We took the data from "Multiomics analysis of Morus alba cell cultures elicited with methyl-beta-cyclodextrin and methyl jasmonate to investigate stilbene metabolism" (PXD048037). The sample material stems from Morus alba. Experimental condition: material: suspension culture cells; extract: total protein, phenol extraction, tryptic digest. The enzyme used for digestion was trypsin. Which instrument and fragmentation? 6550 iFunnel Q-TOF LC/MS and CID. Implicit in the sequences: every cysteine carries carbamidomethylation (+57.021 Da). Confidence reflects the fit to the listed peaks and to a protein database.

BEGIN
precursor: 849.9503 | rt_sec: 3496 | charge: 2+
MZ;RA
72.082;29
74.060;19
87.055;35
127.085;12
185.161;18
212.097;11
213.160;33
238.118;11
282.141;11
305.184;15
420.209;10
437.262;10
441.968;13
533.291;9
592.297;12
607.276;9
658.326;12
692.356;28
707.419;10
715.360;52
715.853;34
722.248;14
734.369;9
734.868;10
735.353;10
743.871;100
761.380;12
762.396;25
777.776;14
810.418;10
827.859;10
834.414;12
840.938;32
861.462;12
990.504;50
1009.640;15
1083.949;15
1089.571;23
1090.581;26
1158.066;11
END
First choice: LVGPNEVEVTQLDGTK
Confidence: very high, 99%
Molecular formula: C73H123N19O27
Error: +1.5 ppm
Explained intensity: 66%
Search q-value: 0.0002
Precursor neutral mass: 1697.886 Da
Annotated peaks: y3 at 305.184, y4 at 420.209, y5 at 533.291, y7 at 762.396, y8 at 861.462, y9 at 990.504, y10 at 1089.571, y13²⁺ at 715.360, y14²⁺ at 743.871, b2 at 213.160, y12-NH3²⁺ at 658.326, y14-H2O²⁺ at 734.868, y14-NH3²⁺ at 735.353, b7-NH3 at 692.356, precursor-H2O²⁺ at 840.938, V immonium at 72.082, T immonium at 74.060, N immonium at 87.055, y10 13C at 1090.581